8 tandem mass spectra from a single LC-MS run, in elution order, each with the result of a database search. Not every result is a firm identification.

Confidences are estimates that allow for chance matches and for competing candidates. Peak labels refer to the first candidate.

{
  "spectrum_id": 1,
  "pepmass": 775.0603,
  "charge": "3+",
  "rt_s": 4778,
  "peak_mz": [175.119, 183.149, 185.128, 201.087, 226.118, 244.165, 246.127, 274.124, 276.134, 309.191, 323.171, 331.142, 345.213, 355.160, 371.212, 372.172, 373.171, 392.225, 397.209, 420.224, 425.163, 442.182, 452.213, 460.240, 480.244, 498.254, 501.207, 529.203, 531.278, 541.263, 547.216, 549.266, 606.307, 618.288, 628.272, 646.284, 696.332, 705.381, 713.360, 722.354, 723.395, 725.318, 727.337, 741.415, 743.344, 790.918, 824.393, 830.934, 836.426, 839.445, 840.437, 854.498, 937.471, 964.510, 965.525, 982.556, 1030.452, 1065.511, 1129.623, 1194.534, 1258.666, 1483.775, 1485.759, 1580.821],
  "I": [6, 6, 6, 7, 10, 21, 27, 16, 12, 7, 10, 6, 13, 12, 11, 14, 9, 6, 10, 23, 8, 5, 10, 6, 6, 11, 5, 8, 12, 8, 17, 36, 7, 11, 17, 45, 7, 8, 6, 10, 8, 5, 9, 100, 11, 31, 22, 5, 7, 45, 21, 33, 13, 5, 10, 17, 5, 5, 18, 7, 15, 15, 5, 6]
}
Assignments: 244.165 [y2 +PK] | 345.213 [y3 +T] | 460.240 [y4 +D] | 531.278 [y5 +A] | 741.415 [y7 +PL] | 371.212 [y7^2] | 854.498 [y8 +L] | 982.556 [y9 +Q] | 1129.623 [y10 +F] | 1258.666 [y11 +E] | 1483.775 [y13 +PQ] | 1580.821 [y14 +P] | 790.918 [y14^2] | 839.445 [y15^2 +P] | 274.124 [b2 +C(pam)V] | 331.142 [b3 +G] | 547.216 [b5 +TD] | 646.284 [b6 +V] | 743.344 [b7 +P] | 1065.511 [b10 +PPQ] | 1194.534 [b11 +E] | 723.395 [y7-H2O] | 965.525 [y9-NH3] | 830.934 [y15-NH3^2] | 529.203 [b5-H2O] | 628.272 [b6-H2O] | 725.318 [b7-H2O] | 246.127 [a2] | 618.288 [a6] | 185.128 [int(LA)] | 226.118 [int(PQ)] | 276.134 [int(FQ)] | 323.171 [int(PPQ)] | 355.160 [int(PQE)] | 373.171 [int(VGTD)] | 397.209 [int(PLAD)] | 420.224 [int(PPPQ)] | 452.213 [int(PPQE)] | 498.254 [int(PLADT)] | 549.266 [int(PPPQE)] | 696.332 [int(PPPQEF)] | 727.337 [int(PPQEFQ)]
Interpretation: C(pam)VGTDVPPPQEFQLPLADTPK
How sure: fair
Could also be: -

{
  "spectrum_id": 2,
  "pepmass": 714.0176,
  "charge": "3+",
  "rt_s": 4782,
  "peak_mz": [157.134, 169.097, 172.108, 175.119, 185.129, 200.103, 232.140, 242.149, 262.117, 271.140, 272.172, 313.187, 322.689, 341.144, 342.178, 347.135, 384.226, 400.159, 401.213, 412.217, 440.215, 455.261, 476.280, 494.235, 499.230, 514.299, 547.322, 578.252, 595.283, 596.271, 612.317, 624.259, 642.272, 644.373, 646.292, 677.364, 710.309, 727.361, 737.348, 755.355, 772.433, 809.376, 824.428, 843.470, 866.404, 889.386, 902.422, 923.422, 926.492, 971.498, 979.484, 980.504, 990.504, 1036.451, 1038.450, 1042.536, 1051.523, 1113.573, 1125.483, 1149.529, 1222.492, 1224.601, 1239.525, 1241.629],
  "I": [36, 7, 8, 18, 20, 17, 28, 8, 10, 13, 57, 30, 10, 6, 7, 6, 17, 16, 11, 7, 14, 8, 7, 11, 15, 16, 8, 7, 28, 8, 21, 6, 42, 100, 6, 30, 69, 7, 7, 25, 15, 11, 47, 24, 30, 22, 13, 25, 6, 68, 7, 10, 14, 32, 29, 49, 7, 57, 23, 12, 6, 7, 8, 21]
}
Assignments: 175.119 [y1 +R] | 476.280 [y4 +STL] | 547.322 [y5 +A] | 644.373 [y6 +P] | 322.689 [y6^2] | 772.433 [y7 +Q] | 843.470 [y8 +A] | 990.504 [y9 +M(ox)] | 400.159 [b3 +DFH] | 499.230 [b4 +V] | 646.292 [b5 +F] | 889.386 [b8 +GGE] | 1036.451 [b9 +F] | 1149.529 [b10 +L] | 262.117 [int(FGG)]
Interpretation: DFHVFGGEFLM(ox)AQPASTLR as its M+1 isotope
How sure: firm
Could also be: -
Elemental formula: C97H143N25O28S | Cleavages seen: 12 of 18

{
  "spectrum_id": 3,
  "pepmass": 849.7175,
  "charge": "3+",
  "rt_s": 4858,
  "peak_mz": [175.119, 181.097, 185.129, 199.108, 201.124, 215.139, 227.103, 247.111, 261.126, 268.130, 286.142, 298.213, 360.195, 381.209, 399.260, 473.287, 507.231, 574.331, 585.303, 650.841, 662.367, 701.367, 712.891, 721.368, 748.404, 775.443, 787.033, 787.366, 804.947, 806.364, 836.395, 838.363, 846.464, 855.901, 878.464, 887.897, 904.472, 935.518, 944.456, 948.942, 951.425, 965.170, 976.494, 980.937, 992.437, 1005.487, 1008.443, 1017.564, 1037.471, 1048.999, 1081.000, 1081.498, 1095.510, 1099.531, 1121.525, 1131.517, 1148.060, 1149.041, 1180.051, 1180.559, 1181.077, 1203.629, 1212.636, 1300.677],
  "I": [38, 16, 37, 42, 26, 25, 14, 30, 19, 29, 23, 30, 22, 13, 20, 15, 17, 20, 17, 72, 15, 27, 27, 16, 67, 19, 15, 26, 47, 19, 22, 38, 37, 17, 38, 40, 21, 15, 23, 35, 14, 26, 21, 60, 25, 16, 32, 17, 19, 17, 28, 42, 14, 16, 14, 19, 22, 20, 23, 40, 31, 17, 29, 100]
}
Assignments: 175.119 [y1 +R] | 473.287 [y4 +ANL] | 574.331 [y5 +T] | 721.368 [y6 +M(ox)] | 836.395 [y7 +D] | 951.425 [y8 +D] | 1008.443 [y9 +G] | 1121.525 [y10 +L] | 838.363 [y15^2] | 887.897 [y16^2 +V] | 980.937 [y17^2 +W] | 1037.471 [y18^2 +L] | 1081.000 [y19^2 +S] | 1131.517 [y20^2 +T] | 1180.051 [y21^2 +P] | 787.033 [y21^3] | 806.364 [y15-CH4SO^2] | 855.901 [y16-CH4SO^2] | 948.942 [y17-CH4SO^2] | 1005.487 [y18-CH4SO^2] | 1048.999 [y19-CH4SO^2] | 268.130 [int(PTS-H2O)] | 286.142 [int(PTS)] | 585.303 [int(PTSLW)] | 787.366 [y21^3 M+1] | 1081.498 [y19^2 M+1] | 1180.559 [y21^2 M+1]
Interpretation: GMPTSLWVSTTQDLGDDM(ox)TANLR + a sodium ion in place of a proton (+21.982 Da) (site open)
How sure: good
Could also be: -

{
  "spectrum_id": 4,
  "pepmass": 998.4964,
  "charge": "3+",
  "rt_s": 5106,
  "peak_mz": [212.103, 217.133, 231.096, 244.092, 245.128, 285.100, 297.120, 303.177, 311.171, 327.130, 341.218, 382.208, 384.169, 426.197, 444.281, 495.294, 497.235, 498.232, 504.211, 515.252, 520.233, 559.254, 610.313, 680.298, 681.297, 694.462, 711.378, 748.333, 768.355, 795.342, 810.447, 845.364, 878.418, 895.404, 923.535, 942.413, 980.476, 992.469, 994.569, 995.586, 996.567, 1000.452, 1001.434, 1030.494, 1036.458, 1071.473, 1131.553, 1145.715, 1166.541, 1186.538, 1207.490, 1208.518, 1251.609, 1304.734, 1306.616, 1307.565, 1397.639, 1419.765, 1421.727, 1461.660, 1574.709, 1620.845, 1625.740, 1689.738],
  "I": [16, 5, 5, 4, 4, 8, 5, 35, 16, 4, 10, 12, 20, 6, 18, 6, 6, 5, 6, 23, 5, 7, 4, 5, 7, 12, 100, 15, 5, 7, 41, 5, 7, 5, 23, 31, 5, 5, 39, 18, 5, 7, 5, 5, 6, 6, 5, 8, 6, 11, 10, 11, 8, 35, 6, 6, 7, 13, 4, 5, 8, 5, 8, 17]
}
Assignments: 303.177 [y2 +QR] | 515.252 [y4 +PD] | 711.378 [y6 +PV] | 810.447 [y7 +V] | 923.535 [y8 +I] | 994.569 [y9 +A] | 1304.734 [y12 +PNV] | 1419.765 [y13 +D] | 285.100 [b2 +M(ox)H] | 384.169 [b3 +V] | 681.297 [b6 +PAE] | 795.342 [b7 +N] | 942.413 [b8 +F] | 520.233 [b9^2 +P] | 1186.538 [b10 +F] | 1574.709 [b13 +C(pam)TI] | 1689.738 [b14 +D] | 845.364 [b14^2] | 1000.452 [b17^2 +PNV] | 498.232 [y4-NH3] | 878.418 [b8-CH4SO] | 1625.740 [b14-CH4SO] | 212.103 [int(PN)] | 217.133 [int(FP-CO)] | 244.092 [int(EN)] | 245.128 [int(FP)] | 311.171 [int(PNV)] | 327.130 [int(DPN)] | 382.208 [int(PNVA)] | 426.197 [int(DPNV)] | 495.294 [int(PNVAI)] | 504.211 [int(C(pam)TID)] | 559.254 [int(PAENF)] | 748.333 [int(PFC(pam)TID)]
Interpretation: M(ox)HVPAENFPFC(pam)TIDPNVAIVPVPDQR
How sure: fair
Could also be: MH(ox)VPAENFPFC(pam)TIDPNVAIVPVPDQR (speculative)

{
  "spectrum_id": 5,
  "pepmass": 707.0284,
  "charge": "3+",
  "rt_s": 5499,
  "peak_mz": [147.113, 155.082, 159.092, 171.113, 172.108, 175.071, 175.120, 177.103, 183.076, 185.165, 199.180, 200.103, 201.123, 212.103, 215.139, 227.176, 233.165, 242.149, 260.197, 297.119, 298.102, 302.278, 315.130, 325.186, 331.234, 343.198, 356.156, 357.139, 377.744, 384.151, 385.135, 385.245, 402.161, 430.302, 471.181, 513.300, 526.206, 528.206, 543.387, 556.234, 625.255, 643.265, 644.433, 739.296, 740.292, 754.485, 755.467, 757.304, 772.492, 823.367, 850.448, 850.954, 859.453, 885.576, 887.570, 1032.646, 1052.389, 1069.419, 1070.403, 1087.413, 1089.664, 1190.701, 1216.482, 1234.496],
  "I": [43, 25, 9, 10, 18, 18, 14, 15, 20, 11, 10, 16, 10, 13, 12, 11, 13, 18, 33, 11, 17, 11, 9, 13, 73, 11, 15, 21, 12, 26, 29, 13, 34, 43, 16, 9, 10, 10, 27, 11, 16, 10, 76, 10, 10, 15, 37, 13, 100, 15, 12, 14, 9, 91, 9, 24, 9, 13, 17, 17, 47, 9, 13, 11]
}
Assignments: 147.113 [y1 +K] | 260.197 [y2 +L] | 331.234 [y3 +A] | 430.302 [y4 +V] | 543.387 [y5 +L] | 644.433 [y6 +T] | 772.492 [y7 +Q] | 885.576 [y8 +L] | 1032.646 [y9 +F] | 1089.664 [y10 +G] | 1190.701 [y11 +T] | 859.453 [y17^2] | 200.103 [b2 +QA] | 315.130 [b3 +D] | 402.161 [b4 +S] | 556.234 [b6 +PG] | 643.265 [b7 +S] | 757.304 [b8 +N] | 1234.496 [b13] | 754.485 [y7-H2O] | 755.467 [y7-NH3] | 377.744 [y7-H2O^2] | 850.448 [y17-H2O^2] | 850.954 [y17-NH3^2] | 183.076 [b2-NH3] | 297.119 [b3-H2O] | 298.102 [b3-NH3] | 384.151 [b4-H2O] | 385.135 [b4-NH3] | 625.255 [b7-H2O] | 739.296 [b8-H2O] | 740.292 [b8-NH3] | 1069.419 [b12-H2O] | 1070.403 [b12-NH3] | 1216.482 [b13-H2O] | 172.108 [a2] | 155.082 [int(PG)] | 171.113 [int(VA)] | 215.139 [int(TL)] | 242.149 [int(LQ)] | 325.186 [int(LQT-H2O)] | 343.198 [int(LQT)] | 356.156 [int(PGSN)] | 357.139 [int(DSPG)] | 385.245 [int(TLVA)] | 471.181 [int(PGSNN(deam))] | 528.206 [int(PGSNN(deam)G)]
Interpretation: QADSPGSNN(deam)GTGFLQTLVALK
How sure: good
Could also be: -
Elemental formula: C91H147N25O33 | Cleavages seen: 17 of 20

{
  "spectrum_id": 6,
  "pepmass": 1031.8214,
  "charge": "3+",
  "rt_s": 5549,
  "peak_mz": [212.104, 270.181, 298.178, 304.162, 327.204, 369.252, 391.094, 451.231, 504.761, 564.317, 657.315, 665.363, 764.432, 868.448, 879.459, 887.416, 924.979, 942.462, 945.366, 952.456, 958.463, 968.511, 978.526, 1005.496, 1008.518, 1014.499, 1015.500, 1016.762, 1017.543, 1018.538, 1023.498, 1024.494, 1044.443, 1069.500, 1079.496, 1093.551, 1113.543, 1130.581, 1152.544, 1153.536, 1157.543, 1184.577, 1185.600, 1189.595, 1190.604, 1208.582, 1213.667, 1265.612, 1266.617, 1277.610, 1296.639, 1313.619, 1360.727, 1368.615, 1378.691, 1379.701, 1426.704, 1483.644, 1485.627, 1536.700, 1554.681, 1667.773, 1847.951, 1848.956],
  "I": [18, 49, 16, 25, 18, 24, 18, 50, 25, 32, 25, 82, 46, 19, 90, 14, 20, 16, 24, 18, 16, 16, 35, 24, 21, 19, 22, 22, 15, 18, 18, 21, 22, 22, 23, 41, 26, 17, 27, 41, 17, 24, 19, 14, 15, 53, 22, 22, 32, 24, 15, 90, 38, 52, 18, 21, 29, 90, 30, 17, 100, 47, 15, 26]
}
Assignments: 304.162 [y2 +ER] | 451.231 [y3 +F] | 564.317 [y4 +L] | 665.363 [y5 +T] | 764.432 [y6 +V] | 879.459 [y7 +D] | 978.526 [y8 +V] | 1093.551 [y9 +D] | 1208.582 [y10 +D] | 1368.615 [y11 +C(cam)] | 1483.644 [y12 +D] | 1554.681 [y13 +A] | 1667.773 [y14 +L] | 270.181 [b3 +VAV] | 369.252 [b4 +V] | 868.448 [b11] | 1113.543 [b13 +C(pam)A] | 1184.577 [b14 +A] | 1313.619 [b15 +E] | 1426.704 [b16 +I] | 1024.494 [b12-H2O] | 212.104 [int(GGP)] | 327.204 [int(AVVG)] | 391.094 [int(DC(cam)D)]
Interpretation: VAVVGGGPSGSC(pam)AAEILADC(cam)DDVDVTLFER
How sure: fair
Could also be: -

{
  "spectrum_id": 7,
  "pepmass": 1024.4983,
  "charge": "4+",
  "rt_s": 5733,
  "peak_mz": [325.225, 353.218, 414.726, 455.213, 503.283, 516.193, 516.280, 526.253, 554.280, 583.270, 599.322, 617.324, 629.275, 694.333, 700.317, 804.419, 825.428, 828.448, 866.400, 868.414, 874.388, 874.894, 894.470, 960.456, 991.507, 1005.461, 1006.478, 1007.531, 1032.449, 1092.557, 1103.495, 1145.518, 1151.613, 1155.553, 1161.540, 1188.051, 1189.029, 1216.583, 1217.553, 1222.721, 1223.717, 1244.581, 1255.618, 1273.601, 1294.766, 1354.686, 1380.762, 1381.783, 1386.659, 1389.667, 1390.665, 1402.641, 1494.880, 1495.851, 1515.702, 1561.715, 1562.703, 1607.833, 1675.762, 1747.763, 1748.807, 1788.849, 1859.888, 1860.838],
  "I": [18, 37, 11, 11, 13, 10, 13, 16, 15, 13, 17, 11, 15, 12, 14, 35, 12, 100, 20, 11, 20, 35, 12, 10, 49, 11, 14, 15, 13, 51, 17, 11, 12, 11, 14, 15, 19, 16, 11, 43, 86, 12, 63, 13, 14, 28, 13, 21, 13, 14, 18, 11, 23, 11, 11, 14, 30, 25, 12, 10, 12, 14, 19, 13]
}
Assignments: 503.283 [y5] | 828.448 [y8 +PEV] | 414.726 [y8^2] | 991.507 [y9 +Y] | 1092.557 [y10 +T] | 1255.618 [y11 +Y] | 1354.686 [y12 +V] | 1607.833 [y15 +PGV] | 804.419 [y15^2] | 516.193 [b5] | 629.275 [b6 +I] | 700.317 [b7 +A] | 1188.051 [b23^2] | 1244.581 [b24^2 +I] | 353.218 [int(PGVV)] | 516.280 [int(PGVVY)] | 526.253 [int(PEVAE)]
Interpretation: AEEEGIAC(cam)VEGIAGFAGHVNYD(me)AIPGVVYTYPEVAEVGK
How sure: speculative
Could also be: AEEEGIAC(cam)VE(me)GIAGFAGHVNYDAIPGVVYTYPEVAEVGK (speculative)

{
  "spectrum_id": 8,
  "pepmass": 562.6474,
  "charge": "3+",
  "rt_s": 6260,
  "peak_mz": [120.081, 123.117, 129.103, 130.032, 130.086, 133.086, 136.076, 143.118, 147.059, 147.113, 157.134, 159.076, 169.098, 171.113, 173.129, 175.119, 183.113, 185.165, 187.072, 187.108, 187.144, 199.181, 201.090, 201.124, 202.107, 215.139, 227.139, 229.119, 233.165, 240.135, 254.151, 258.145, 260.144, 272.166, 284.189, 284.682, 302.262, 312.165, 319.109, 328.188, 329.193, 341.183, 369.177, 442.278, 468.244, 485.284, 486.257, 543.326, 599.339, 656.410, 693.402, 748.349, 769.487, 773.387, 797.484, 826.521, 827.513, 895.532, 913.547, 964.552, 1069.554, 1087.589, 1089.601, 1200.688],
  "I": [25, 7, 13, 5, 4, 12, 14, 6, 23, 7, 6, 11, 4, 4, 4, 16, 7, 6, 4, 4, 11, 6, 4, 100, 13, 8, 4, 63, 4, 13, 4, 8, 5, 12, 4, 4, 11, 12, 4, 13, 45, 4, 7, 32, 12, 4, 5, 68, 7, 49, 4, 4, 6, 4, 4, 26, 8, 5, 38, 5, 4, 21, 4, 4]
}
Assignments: 175.119 [y1 +R] | 329.193 [y3 +GP] | 442.278 [y4 +I] | 543.326 [y5 +T] | 272.166 [y5^2] | 656.410 [y6 +L] | 769.487 [y7 +L] | 826.521 [y8 +G] | 913.547 [y9 +S] | 1087.589 [y10 +C(pam)] | 1200.688 [y11 +L] | 229.119 [b2 +DL] | 328.188 [b3 +V] | 486.257 [b5 +SA] | 599.339 [b6 +L] | 773.387 [b7 +C(pam)] | 312.165 [y3-NH3] | 895.532 [y9-H2O] | 468.244 [b5-H2O] | 201.124 [a2] | 143.118 [int(GL-CO)] | 159.076 [int(SA)] | 169.098 [int(VS-H2O)] | 171.113 [int(GL)] | 187.108 [int(VS)] | 187.144 [int(LT-CO)] | 215.139 [int(LT)] | 240.135 [int(VSA-H2O)] | 258.145 [int(VSA)] | 319.109 [int(C(pam)SG)]
Interpretation: DLVSALC(pam)SGLLTIGPR
How sure: good
Could also be: -
Elemental formula: C73H128N20O23S | Cleavages seen: 12 of 15

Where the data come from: Taxon: Ectocarpus siliculosus. Histones acid-extracted from isolated nuclei, TCA-precipitated, separated on 14% SDS-PAGE; bands excised and digested with trypsin/LysC (or chymotrypsin, ArgC, elastase); nanoLC-MS/MS on Q Exactive HF-X or TripleTOF 6600, Mascot search. Protease used: trypsin. The spectra come from Q Exactive HF-X, and fragmentation was by HCD.